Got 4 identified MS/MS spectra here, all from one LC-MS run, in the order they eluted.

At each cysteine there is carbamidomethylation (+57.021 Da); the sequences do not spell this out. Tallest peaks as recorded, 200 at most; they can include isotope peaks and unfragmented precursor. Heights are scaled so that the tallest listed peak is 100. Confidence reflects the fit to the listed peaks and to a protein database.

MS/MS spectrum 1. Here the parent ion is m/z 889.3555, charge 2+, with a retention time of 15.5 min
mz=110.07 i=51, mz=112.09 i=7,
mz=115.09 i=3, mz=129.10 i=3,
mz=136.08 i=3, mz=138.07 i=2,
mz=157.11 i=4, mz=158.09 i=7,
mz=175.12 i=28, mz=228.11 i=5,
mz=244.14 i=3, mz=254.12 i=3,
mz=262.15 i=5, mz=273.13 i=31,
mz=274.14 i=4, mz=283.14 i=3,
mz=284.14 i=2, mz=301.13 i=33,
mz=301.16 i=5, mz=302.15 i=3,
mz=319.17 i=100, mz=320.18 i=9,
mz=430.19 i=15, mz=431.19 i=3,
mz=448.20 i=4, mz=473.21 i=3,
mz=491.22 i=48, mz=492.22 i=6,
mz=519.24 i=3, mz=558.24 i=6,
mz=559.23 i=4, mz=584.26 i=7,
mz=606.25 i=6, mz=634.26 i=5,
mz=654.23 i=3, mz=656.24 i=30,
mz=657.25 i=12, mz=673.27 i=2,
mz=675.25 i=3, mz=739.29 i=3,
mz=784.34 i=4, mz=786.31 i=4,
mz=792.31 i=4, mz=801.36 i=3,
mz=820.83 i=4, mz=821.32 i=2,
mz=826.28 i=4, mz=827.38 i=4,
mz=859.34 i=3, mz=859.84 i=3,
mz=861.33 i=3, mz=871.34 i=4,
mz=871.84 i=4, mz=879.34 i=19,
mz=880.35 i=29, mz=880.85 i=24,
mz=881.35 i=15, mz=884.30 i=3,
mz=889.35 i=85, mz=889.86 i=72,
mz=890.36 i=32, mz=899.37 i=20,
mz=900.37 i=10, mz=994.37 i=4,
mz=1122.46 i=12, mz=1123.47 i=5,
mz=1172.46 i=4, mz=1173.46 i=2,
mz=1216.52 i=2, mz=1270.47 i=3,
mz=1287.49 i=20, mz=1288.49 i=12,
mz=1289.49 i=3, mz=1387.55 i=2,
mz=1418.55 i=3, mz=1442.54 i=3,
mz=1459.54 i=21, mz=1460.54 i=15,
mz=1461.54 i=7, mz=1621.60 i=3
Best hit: HYFADKDSGEDGDGSR plus a sodium ion in place of a proton (+21.982 Da), site not determined
Match confidence: highly likely
Other contenders: -
Neutral mass: 1776.696 Da
Ions assigned: 110.07: imm. H, 112.09: imm. R-17, 136.08: imm. Y, 157.11: y1-18, 158.09: y1-17, 175.12: y1, 244.14: y2-18, 262.15: y2, 273.13: a2, 274.14: a2+i, 301.13: b2, 301.16: y3-18, 302.15: y3-17, 319.17: y3, 320.18: y3+i, 430.19: b3-18, 431.19: b3-18+i, 448.20: b3, 473.21: y5-18, 491.22: y5, 492.22: y5+i, 519.24: b4, 606.25: y6, 656.24: b5, 657.25: b5+i, 739.29: y14^2, 784.34: b6, 792.31: y8, 820.83: y15^2, 821.32: y15^2+i, 861.33: y9-18, 879.34: y9, 880.35: p-18^2, 880.85: p-18^2+i, 881.35: p-18^2+2i, 889.35: p^2, 889.86: p^2+i, 890.36: p^2+2i, 899.37: b7, 900.37: b7+i, 994.37: y10, 1122.46: y11, 1123.47: y11+i, 1172.46: b10, 1270.47: b11-17, 1287.49: b11, 1288.49: b11+i, 1289.49: b11+2i, 1459.54: b13, 1460.54: b13+i, 1461.54: b13+2i

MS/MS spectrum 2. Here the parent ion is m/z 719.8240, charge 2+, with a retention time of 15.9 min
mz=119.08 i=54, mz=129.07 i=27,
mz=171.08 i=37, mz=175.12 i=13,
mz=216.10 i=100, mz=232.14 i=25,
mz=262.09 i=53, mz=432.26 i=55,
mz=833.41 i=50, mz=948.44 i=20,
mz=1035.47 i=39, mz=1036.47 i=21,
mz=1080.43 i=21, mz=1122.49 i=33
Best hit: TNTSSDGTQDSIGR
Match confidence: almost certain
Other contenders: -
Mods: none
Bond coverage: 8 of 13
Neutral mass: 1437.633 Da
Stretches of unproven order: T1-N2, G7-D10, S11-I12
Ions assigned: 175.12: y1, 216.10: b2, 232.14: y2, 432.26: y4, 833.41: y8, 948.44: y9, 1035.47: y10, 1036.47: y10+i, 1122.49: y11

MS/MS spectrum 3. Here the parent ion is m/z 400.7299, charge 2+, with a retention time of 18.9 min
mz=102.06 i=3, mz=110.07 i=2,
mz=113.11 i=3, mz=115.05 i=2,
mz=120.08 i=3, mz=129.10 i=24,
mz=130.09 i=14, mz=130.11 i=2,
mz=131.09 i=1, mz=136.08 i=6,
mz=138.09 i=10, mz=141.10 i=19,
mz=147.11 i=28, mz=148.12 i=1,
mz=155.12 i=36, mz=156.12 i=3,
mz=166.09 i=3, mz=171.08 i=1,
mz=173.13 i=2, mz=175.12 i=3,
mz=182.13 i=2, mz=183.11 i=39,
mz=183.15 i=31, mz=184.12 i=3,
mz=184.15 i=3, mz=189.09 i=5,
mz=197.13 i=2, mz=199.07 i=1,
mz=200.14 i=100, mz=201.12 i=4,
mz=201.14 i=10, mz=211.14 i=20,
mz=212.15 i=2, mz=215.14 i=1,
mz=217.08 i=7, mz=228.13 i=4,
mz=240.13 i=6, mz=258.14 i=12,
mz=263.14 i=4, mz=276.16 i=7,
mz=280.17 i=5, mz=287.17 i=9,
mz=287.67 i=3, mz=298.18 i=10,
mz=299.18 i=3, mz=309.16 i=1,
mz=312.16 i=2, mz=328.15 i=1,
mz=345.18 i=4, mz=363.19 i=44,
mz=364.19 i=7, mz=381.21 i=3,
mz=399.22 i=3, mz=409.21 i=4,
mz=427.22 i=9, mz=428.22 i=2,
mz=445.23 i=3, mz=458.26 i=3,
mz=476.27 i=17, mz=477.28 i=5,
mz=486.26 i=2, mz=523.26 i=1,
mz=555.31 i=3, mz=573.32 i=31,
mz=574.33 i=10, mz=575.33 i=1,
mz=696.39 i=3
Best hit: NLPLSEK
Match confidence: almost certain
Other contenders: -
Mods: none
Bond coverage: 5 of 6
Neutral mass: 799.445 Da
Stretches of unproven order: N1-L2
Ions assigned: 102.06: imm. E, 129.10: y1-18, 130.09: y1-17, 130.11: y1-18+i, 131.09: y1-17+i, 147.11: y1, 148.12: y1+i, 173.13: internal-LS-28, 183.11: internal-LS-18, 183.15: internal-LP-28, 184.12: internal-LS-18+i, 184.15: internal-LP-28+i, 189.09: internal-SE-28, 199.07: internal-SE-18, 200.14: a2, 201.12: internal-LS, 201.14: a2+i, 211.14: internal-LP, 212.15: internal-LP+i, 217.08: internal-SE, 228.13: b2, 258.14: y2-18, 276.16: y2, 280.17: internal-PLS-18, 287.17: y5^2, 287.67: y5^2+i, 298.18: internal-PLS, 299.18: internal-PLS+i, 345.18: y3-18, 363.19: y3, 364.19: y3+i, 427.22: internal-PLSE, 428.22: internal-PLSE+i, 458.26: y4-18, 476.27: y4, 477.28: y4+i, 555.31: y5-18, 573.32: y5, 574.33: y5+i, 575.33: y5+2i

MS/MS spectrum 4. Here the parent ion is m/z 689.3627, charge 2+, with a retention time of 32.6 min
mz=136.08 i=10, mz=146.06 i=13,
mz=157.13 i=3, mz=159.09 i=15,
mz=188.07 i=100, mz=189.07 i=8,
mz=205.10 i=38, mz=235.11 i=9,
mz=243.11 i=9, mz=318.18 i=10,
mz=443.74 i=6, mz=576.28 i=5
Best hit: YAVNQLGGSVALW
Match confidence: highly likely
Other contenders: -
Mods: none
Bond coverage: 4 of 12
Neutral mass: 1376.711 Da
Stretches of unproven order: Y1-A2, V3-Q5, L6-A11
Ions assigned: 136.08: imm. Y, 159.09: imm. W, 205.10: y1, 235.11: b2, 243.11: internal-NQ, 318.18: y2, 576.28: b5

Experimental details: The digest was prepared with trypsin. Data were collected on Q Exactive.